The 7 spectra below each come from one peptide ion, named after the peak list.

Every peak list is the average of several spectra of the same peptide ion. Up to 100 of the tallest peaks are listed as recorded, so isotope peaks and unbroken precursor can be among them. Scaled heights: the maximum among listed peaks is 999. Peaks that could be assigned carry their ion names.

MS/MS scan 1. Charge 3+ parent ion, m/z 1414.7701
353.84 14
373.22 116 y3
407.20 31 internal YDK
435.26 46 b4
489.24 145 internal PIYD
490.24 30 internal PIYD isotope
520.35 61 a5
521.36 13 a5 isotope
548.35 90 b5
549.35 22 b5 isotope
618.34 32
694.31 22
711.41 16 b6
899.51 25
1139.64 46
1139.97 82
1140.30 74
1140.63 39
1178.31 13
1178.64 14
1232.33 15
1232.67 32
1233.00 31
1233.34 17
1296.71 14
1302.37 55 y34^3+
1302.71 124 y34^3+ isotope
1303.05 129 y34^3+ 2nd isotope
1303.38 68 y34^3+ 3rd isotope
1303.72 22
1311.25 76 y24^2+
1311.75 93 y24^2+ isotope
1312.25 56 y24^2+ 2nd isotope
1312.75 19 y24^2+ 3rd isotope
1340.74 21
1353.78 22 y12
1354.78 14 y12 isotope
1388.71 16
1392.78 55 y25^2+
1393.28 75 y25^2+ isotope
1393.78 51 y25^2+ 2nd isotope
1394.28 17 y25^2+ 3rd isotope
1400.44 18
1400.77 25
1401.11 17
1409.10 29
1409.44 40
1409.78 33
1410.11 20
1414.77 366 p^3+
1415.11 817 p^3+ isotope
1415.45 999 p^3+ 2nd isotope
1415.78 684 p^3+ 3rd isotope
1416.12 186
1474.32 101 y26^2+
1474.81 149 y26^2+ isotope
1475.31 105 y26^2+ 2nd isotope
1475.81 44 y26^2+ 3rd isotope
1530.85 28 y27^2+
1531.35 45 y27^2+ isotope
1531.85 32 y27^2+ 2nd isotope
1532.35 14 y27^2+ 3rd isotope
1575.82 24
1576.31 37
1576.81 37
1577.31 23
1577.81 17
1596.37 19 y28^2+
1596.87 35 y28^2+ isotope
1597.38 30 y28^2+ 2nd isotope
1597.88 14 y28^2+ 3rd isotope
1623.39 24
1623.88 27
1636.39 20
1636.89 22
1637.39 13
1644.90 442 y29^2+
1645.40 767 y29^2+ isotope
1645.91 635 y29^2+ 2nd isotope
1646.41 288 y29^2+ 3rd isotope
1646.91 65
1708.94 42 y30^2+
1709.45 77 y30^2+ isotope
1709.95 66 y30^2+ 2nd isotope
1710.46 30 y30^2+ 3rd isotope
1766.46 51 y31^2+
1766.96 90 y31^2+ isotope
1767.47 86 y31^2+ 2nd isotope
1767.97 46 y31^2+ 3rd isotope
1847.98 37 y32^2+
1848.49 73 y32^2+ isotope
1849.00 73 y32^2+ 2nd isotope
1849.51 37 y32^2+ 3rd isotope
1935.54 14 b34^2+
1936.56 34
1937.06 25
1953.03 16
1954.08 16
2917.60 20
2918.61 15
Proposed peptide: Q[Gln->pyro-Glu]LLPIYDKPMIYYPLSTLMLAGIRDILIISTPQDTPR (prob. 90%)
Modifications: cyclisation to pyroglutamate on Q1

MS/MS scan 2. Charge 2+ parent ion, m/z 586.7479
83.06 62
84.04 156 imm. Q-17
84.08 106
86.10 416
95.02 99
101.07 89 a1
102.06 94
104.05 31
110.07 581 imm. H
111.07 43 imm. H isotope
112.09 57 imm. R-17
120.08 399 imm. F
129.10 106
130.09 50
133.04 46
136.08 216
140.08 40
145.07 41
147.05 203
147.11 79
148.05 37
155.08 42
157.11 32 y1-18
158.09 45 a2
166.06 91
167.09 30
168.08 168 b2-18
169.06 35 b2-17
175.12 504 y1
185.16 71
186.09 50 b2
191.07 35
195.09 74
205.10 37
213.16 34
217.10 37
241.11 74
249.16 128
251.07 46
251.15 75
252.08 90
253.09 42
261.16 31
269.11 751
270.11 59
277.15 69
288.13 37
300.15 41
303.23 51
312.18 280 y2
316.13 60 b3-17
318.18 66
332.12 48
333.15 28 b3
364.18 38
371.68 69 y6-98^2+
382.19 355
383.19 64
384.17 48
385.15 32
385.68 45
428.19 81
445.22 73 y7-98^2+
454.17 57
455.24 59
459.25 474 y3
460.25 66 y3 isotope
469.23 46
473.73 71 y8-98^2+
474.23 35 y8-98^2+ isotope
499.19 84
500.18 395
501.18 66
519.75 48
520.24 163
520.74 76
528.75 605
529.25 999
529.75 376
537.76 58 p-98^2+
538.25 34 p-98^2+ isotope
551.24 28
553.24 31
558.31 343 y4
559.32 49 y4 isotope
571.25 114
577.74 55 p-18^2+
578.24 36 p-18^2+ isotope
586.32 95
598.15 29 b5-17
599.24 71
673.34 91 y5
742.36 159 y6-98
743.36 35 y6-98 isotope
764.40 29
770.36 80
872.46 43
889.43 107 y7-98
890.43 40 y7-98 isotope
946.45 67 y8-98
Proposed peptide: QGFS[Phospho]DVFHR (prob. 99%)
Modifications: phosphorylation on S4

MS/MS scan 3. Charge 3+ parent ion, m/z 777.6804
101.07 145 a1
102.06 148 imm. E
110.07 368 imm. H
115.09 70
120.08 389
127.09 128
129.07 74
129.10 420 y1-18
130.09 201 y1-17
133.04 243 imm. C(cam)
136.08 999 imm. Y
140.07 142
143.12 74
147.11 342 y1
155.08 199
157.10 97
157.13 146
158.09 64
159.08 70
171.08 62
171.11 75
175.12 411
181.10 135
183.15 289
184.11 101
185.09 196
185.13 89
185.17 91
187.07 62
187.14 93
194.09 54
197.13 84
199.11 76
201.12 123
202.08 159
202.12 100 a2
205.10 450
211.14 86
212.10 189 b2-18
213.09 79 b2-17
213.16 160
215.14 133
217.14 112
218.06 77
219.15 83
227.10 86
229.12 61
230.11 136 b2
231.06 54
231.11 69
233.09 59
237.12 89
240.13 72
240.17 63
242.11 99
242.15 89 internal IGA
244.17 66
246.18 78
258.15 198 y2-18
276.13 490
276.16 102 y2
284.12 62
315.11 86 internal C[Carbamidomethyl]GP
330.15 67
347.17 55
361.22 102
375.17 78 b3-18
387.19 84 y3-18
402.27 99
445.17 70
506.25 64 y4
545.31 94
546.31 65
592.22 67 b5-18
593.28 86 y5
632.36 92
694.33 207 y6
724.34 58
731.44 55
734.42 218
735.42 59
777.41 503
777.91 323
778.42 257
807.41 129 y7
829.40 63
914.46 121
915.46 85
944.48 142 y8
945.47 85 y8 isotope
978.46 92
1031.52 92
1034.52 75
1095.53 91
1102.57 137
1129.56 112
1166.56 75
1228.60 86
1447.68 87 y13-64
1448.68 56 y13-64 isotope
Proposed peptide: QTYC[Carbamidomethyl]GPIGAEYM[Oxidation]HITSTEEK (prob. 90%)
Modifications: carbamidomethylation on C4 and oxidation on M12

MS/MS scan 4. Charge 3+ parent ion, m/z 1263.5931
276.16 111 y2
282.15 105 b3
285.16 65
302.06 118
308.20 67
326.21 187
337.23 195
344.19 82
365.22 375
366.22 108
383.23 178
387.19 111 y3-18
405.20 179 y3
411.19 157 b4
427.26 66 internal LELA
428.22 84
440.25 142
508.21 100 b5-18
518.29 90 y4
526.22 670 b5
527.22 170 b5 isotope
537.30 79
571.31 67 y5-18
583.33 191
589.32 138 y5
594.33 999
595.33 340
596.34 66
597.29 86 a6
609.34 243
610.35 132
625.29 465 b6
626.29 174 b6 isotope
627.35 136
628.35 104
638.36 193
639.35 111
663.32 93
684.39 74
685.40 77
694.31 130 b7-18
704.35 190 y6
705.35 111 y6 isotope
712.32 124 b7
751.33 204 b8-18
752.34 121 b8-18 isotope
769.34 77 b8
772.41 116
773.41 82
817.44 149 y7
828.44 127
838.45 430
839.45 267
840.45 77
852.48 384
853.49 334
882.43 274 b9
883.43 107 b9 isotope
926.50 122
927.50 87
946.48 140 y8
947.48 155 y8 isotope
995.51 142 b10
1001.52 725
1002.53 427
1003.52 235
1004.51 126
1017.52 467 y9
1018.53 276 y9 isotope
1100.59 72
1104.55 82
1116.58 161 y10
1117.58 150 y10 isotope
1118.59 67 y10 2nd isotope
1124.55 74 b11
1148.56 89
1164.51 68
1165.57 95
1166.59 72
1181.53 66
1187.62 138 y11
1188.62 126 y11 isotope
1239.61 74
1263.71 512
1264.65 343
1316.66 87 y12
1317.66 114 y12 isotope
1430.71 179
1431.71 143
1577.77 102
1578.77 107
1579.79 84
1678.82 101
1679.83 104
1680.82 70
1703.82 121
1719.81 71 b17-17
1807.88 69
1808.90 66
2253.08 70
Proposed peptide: Q[Gln->pyro-Glu]GLEDVSGLLELAVEAEDEETFN[Deamidated]EAVAELDALEEK (prob. 99%)
Modifications: cyclisation to pyroglutamate on Q1 and deamidation on N23

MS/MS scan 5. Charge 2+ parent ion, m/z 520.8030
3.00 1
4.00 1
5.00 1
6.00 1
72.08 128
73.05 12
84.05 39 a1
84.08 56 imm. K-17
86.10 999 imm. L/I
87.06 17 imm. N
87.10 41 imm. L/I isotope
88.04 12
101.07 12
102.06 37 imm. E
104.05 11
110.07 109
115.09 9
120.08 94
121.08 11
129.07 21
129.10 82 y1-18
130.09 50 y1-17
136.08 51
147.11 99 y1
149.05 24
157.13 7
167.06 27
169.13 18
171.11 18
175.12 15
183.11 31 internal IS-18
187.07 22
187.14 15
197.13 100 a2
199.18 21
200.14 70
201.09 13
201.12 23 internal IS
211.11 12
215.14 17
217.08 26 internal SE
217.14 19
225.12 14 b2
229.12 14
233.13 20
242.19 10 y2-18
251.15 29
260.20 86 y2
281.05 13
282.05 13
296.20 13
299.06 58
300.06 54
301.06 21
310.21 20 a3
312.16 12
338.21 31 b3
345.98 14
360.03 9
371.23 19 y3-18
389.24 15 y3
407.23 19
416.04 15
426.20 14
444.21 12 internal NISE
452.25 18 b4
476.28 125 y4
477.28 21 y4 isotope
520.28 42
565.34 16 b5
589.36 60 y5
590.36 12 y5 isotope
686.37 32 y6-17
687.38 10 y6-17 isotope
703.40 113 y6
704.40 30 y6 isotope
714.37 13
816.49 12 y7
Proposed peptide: Q[Gln->pyro-Glu]IINISELK (prob. 99%)
Modifications: cyclisation to pyroglutamate on Q1

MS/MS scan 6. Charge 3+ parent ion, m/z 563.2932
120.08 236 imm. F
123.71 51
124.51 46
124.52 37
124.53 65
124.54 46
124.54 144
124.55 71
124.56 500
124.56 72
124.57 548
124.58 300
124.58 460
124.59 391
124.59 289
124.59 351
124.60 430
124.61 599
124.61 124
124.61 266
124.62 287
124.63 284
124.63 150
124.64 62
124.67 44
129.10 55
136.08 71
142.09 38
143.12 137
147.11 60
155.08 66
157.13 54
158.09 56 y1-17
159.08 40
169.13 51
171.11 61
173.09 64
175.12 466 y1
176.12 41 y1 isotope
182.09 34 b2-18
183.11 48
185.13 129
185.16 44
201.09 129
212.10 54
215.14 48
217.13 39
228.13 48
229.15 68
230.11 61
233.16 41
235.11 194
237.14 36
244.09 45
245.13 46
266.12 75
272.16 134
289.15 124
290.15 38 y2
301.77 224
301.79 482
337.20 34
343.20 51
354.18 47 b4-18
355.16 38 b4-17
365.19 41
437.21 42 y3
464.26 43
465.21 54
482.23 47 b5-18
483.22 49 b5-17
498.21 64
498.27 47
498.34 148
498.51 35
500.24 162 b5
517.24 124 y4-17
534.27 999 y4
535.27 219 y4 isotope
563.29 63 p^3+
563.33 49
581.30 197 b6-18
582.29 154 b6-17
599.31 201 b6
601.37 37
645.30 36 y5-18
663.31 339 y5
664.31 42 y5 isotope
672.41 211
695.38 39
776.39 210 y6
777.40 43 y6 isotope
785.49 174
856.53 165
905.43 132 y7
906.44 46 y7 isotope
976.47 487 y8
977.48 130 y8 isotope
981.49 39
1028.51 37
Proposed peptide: QAATQVIAELEPFDR (prob. 99%)
Modifications: none

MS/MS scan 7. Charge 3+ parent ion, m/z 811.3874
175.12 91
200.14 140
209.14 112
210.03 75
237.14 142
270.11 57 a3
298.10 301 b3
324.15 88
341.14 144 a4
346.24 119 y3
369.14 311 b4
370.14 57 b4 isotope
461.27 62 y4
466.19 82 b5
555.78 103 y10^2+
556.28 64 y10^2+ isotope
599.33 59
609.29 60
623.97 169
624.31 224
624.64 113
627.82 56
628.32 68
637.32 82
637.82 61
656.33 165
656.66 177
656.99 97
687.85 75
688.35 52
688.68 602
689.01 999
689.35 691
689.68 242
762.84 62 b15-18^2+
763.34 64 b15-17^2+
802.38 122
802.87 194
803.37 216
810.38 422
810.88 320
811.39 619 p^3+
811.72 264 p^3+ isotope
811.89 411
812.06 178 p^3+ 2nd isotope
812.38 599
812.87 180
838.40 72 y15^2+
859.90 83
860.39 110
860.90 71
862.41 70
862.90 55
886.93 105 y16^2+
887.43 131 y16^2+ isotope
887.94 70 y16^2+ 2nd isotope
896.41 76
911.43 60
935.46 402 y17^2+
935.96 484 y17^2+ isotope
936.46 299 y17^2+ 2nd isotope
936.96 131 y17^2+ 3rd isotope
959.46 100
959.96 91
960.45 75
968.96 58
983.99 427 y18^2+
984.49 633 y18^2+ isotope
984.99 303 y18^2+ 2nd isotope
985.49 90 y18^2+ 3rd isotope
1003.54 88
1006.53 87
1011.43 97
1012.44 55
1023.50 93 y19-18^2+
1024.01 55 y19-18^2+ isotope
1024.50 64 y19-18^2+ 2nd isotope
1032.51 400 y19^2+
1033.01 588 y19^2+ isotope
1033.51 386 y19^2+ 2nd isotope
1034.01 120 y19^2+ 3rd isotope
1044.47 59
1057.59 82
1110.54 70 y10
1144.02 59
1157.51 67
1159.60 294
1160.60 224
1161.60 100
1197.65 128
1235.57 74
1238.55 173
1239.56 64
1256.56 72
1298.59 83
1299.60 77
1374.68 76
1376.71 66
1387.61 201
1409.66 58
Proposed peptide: Q[Gln->pyro-Glu]DAAPPPPHAIEDGYRGTDDAKK (prob. 99%)
Modifications: cyclisation to pyroglutamate on Q1

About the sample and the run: Sample: Escherichia coli. The data were collected using HCD fragmentation.